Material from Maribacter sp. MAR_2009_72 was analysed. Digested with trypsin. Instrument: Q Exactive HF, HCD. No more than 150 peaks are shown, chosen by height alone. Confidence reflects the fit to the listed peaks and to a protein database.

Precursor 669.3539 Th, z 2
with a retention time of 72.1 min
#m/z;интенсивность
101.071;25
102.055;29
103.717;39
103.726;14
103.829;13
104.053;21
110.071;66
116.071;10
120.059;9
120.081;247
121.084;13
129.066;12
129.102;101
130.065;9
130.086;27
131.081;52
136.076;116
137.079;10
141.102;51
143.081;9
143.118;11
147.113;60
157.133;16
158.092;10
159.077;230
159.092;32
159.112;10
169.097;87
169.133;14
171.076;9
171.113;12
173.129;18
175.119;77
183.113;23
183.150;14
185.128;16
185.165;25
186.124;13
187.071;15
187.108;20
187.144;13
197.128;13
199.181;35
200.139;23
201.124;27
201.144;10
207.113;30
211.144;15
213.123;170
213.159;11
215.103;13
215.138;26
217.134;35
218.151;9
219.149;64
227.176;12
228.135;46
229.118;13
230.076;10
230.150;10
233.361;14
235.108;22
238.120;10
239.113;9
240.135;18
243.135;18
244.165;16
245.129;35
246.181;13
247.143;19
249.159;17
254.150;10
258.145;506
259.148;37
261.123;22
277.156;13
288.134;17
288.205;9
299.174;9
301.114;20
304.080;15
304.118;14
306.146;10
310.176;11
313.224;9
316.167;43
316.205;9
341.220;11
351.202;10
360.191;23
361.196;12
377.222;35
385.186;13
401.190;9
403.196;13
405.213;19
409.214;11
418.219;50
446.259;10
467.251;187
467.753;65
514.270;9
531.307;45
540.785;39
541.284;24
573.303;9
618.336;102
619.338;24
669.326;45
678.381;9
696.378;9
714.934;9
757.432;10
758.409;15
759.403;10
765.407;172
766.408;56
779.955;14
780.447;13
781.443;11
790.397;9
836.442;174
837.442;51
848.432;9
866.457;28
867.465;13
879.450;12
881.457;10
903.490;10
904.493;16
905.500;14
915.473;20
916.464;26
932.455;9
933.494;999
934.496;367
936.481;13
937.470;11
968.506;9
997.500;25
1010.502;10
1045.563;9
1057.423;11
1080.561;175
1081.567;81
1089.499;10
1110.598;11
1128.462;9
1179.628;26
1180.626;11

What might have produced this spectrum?
SAVFPAFSLGWR
Estimated confidence: 0.99

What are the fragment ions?
933.494 -> y8+, 258.145 -> b3+, 934.496 -> y8+ 13C, 120.081 -> imm. F, 159.077 -> b2+, 467.251 -> y8++, 1080.561 -> y9+, 836.442 -> y7+, 765.407 -> y6+, 618.336 -> y5+, 169.097 -> int PA, 1081.567 -> y9+ 13C, 175.119 -> y1+, 467.753 -> y8++ 13C, 219.149 -> int VF-CO, 766.408 -> y6+ 13C, 131.081 -> a2+, 141.102 -> int PA-CO, 837.442 -> y7+ 13C, 418.219 -> y3+, 531.307 -> y4+, 316.167 -> int FPA, 540.785 -> y9++, 259.148 -> b3+ 13C, 245.129 -> int FP, 217.134 -> int FP-CO, 159.092 -> imm. W, 207.113 -> int FS-CO, 201.124 -> int SL, 916.464 -> y8-NH3+, 1179.628 -> y10+, 541.284 -> y9++ 13C, 619.338 -> y5+ 13C, 183.113 -> int SL-H2O, 235.108 -> int FS, 247.143 -> int VF, 405.213 -> b4+, 173.129 -> int SL-CO, 240.135 -> b3-H2O+, 288.134 -> int AFS-H2O, 121.084 -> imm. F 13C, 403.196 -> int PAFS, 171.113 -> int AV, 1180.626 -> y10+ 13C, 143.118 -> int AV-CO, 306.146 -> int AFS, 230.150 -> a3+, 158.092 -> y1-NH3+, 573.303 -> b6+, 401.190 -> y3-NH3+

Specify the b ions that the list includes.
b2, b3, b4 and b6.

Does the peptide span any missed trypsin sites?
No missed cleavages.

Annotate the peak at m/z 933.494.
Ion: y8+. m/z: 933.494. Corresponds to the last 8 residues (PAFSLGWR), charge 1+.